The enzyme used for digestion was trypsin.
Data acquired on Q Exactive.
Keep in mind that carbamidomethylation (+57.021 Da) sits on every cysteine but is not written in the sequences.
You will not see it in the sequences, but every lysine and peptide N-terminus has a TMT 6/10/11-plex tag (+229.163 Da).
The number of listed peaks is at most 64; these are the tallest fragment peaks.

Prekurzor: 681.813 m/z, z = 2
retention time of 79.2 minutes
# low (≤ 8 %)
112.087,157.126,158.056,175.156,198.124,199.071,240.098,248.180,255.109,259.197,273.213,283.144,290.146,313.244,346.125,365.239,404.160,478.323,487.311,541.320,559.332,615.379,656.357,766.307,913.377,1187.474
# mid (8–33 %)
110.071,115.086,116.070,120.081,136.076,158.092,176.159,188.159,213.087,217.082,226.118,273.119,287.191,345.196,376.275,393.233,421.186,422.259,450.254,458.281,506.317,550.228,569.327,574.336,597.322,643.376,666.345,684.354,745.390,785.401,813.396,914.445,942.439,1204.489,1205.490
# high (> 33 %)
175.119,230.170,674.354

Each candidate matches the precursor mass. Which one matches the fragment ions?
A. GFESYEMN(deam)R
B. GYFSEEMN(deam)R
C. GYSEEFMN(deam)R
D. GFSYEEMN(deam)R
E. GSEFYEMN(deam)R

Candidate B: GYFSEEMN(deam)R.

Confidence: near certain
Identified fragments: 175.119 y1, 290.146 y2, 421.186 y3, 550.228 y4, 766.307 y6, 913.377 y7, 287.191 b1, 450.254 b2, 597.322 b3, 684.354 b4, 813.396 b5, 942.439 b6, 158.092 y1-NH3, 273.119 y2-NH3, 404.160 y3-NH3, 666.345 b4-H2O, 259.197 a1, 422.259 a2, 569.327 a3, 656.357 a4, 785.401 a5, 914.445 a6, 346.125 internal-SEE, 112.087 imm. R-NH3, 120.081 imm. F, 136.076 imm. Y, 230.170 tag ion